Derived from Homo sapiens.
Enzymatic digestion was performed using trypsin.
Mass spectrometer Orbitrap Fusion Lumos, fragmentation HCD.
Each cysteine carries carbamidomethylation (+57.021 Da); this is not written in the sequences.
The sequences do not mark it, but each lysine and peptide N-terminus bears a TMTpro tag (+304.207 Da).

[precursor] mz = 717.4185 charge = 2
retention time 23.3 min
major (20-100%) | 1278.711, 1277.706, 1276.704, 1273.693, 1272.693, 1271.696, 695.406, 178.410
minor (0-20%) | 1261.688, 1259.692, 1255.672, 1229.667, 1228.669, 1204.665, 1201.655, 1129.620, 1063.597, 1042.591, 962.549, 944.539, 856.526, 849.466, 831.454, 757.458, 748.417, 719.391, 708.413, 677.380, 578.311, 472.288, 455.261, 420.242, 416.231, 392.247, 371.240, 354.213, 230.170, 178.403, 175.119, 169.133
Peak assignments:
y1+ 175.119
y3+ 371.240
y4+ 472.288
y7+ 757.458
y8+ 856.526
y10+ 1042.591
b1+ 392.247
b3+ 578.311
b4+ 677.380
b5+ 748.417
b6+ 849.466
b7+ 962.549
b8+ 1063.597
y3-NH3+ 354.213
y4-NH3+ 455.261
b6-H2O+ 831.454
b7-H2O+ 944.539
p-H2O++ 708.413
Interpretation: SGEVATITPVR
Probability correct: 0.99
Mods: only the fixed ones
Calculated monoisotopic mass: 1432.8210 Da
Intensity explained: 26%
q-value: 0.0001
From protein: Protein Daple (CCDC88C, Q9P219)
Residues: 1947-1957
Species: Homo sapiens